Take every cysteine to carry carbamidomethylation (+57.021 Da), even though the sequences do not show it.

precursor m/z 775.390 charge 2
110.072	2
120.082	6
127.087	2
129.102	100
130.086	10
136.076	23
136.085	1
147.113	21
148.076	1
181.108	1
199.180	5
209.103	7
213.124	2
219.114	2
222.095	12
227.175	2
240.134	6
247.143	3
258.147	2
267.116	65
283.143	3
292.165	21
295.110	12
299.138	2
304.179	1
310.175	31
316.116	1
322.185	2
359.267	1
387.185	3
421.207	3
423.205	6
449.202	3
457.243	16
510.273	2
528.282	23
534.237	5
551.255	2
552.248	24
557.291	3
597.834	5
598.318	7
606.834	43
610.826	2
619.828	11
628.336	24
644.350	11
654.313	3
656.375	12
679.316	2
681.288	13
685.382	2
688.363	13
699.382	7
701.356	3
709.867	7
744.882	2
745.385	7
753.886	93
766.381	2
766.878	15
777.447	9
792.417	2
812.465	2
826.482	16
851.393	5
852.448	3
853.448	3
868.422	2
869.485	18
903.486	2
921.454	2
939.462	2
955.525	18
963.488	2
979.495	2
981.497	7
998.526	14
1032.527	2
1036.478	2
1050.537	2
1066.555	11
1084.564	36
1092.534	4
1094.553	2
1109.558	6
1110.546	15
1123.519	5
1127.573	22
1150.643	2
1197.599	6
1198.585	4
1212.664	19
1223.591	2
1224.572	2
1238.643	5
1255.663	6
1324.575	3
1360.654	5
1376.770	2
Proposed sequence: MYKEEGLK(carb)AFYK
Certainty: 99%
Chemical formula: C72H108N16O20S
Calculated mass: 1548.7647 Da
Matched intensity: 57%
Bond coverage: 11 of 11
Source protein: Solute carrier family 25 member 3 (SLC25A3, Q00325)
Residues: 207-218
Protein's organism: Homo sapiens
Neutral mass: 1548.765 Da
What each peak is: 120.082 [F immonium], 129.102 [y1-H2O], 130.086 [y1-NH3], 136.076 [Y immonium], 147.113 [y1], 219.114 [internal-AF], 240.134 [internal-KE-H2O], 258.147 [internal-KE], 267.116 [a2], 292.165 [y2-H2O], 295.110 [b2], 310.175 [y2], 387.185 [internal-KEE], 421.207 [internal-YKE], 423.205 [b3], 457.243 [y3], 510.273 [y4-H2O], 528.282 [y4], 534.237 [b4-H2O], 552.248 [b4], 619.828 [y10-NH3 2+], 628.336 [y10 2+], 681.288 [b5], 699.382 [y5], 701.356 [y11-NH3 2+], 709.867 [y11 2+], 766.381 [prec-H2O 2+], 766.878 [prec-NH3 2+], 812.465 [y6], 851.393 [b7], 869.485 [y7], 981.497 [y8-NH3], 998.526 [y8], 1109.558 [y9-H2O], 1110.546 [y9-NH3], 1127.573 [y9], 1238.643 [y10-NH3], 1255.663 [y10]

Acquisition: The sample was sourced from Homo sapiens. Sample details: strain: LoVo. Protein cleavage by trypsin. Precursors were fragmented using HCD.